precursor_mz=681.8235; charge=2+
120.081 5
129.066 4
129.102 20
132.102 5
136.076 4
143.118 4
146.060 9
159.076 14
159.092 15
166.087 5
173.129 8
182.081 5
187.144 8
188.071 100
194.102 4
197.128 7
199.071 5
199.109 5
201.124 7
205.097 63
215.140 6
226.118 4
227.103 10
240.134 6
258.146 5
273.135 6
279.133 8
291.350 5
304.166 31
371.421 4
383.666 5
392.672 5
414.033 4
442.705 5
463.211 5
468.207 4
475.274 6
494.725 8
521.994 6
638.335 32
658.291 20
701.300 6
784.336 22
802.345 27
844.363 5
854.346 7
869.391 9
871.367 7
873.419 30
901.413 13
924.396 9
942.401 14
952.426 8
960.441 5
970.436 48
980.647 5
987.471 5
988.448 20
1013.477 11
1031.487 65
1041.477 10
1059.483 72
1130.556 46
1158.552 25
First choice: TGNGRGDGSVSAVW
How sure: 99%
Calculated monoisotopic mass: 1361.6324 Da; Precursor mass error: +0.0 ppm; Intensity explained: 57%; Source protein: J domain-containing protein (dnj-9, P91243); Residues: 190-203; Termini: one end was not made by the enzyme; Stretches of unproven order: T1-G2, N3-D7, G8-S9
Peaks accounted for:
159.076: b(2)
159.092: immonium W
205.097: y(1)
240.134: internal VSA-H2O
258.146: internal VSA
304.166: y(2)
392.672: b(9)-H2O^2+
494.725: b(11)^2+
658.291: b(7)
784.336: b(9)-H2O
802.345: b(9)
873.419: a(10)
901.413: b(10)
970.436: b(11)-H2O
988.448: b(11)
1031.487: a(12)
1041.477: b(12)-H2O
1059.483: b(12)
1130.556: a(13)
1158.552: b(13)

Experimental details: Species: Caenorhabditis elegans. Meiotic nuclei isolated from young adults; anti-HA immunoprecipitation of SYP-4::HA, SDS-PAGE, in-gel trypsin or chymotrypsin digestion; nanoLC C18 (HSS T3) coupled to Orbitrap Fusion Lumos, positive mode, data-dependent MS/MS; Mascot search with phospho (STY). Experimental condition: strain: syp-4::ha(ie29); gfp::cosa-1(meIs8); genotype: HA-tagged SYP-4, GFP-tagged COSA-1; material: meiotic nuclei from germline; time: young adult (48 hours after L1); medium: peptone-enriched nematode growth medium with E. coli OP50; treatment: bait: anti-HA antibody (SYP-4::HA); extract: anti-HA immunoprecipitation, in-gel digestion. Digested with chymotrypsin.